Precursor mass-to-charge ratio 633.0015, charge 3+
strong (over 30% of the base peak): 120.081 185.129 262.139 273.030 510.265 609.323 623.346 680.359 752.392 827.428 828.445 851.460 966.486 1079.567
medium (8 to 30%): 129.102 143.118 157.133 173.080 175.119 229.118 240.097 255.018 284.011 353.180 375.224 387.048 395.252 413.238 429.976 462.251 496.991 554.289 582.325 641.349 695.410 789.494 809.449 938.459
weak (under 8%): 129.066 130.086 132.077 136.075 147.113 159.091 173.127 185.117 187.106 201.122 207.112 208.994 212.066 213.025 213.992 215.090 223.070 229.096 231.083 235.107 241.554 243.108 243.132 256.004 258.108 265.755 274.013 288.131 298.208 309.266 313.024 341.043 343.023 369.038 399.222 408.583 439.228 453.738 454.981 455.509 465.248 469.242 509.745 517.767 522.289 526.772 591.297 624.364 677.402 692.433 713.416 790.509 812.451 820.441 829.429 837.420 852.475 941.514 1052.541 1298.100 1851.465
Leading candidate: EQIKTLN(+0.98)NKFASFIDK
Conf.: tentative, 50%
Next best: EQIKTLNN(+0.98)KFASFIDK (doubtful, 30%); EQIKTLNNKFASFIDK isolated at M+1 (doubtful, 5%)
Measured neutral mass: 1895.983 Da
Assigned peaks (top candidate):
120.081	immonium F
129.102	y1-H2O
130.086	y1-NH3
147.113	y1
240.097	b2-H2O
258.108	b2
262.139	y2
353.180	b3-H2O
375.224	y3
522.289	y4
526.772	y9-NH3++
582.325	b5-H2O
609.323	y5
680.359	y6
695.410	b6-H2O
713.416	b6
827.428	y7
828.445	b7
1052.541	y9-NH3

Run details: The specimen is from Homo sapiens. Protease used: trypsin. MS/MS fragmentation: HCD.